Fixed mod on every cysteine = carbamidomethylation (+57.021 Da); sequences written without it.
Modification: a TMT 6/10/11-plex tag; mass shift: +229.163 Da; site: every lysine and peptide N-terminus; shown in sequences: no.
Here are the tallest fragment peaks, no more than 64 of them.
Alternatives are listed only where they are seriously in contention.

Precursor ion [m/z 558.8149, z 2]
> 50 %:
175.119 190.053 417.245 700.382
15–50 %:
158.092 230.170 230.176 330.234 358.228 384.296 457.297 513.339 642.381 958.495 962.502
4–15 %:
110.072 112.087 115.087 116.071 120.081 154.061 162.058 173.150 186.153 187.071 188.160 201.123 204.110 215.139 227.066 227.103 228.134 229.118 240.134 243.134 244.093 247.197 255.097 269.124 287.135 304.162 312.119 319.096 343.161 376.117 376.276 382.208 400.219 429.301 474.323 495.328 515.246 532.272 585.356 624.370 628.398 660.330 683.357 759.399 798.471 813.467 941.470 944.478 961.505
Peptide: QVQDLER, probability 0.99
Modifications: only the fixed ones; Calculated monoisotopic mass: 1115.6138 Da; Precursor error: +1.3 ppm; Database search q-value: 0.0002; Source protein: Regulator of nonsense transcripts 2 (UPF2, Q9HAU5); Protein positions: 999-1005; Order not fixed by the main ion series: none
Peak identities: y1 = 175.119; y2 = 304.162; y3 = 417.245; y4 = 532.272; y5 = 660.330; y6 = 759.399; b1 = 358.228; b2 = 457.297; b3 = 585.356; b4 = 700.382; b5 = 813.467; y1-NH3 = 158.092; y2-NH3 = 287.135; y3-NH3 = 400.219; y4-NH3 = 515.246; b4-NH3 = 683.357; a1 = 330.234; a2 = 429.301; int. DL-CO = 201.123; int. LE-CO = 215.139; int. VQ = 228.134; int. DL = 229.118; int. LE = 243.134; int. QD = 244.093; int. VQD = 343.161; imm R-NH3 = 112.087; tag ion = 230.170

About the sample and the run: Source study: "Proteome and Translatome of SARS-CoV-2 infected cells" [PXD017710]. The sample originates from Homo sapiens. Sample details: run type: fraction series; material: cells; fraction: 1. Enzyme: trypsin. Fragmentation by HCD; spectra measured on Q Exactive HF.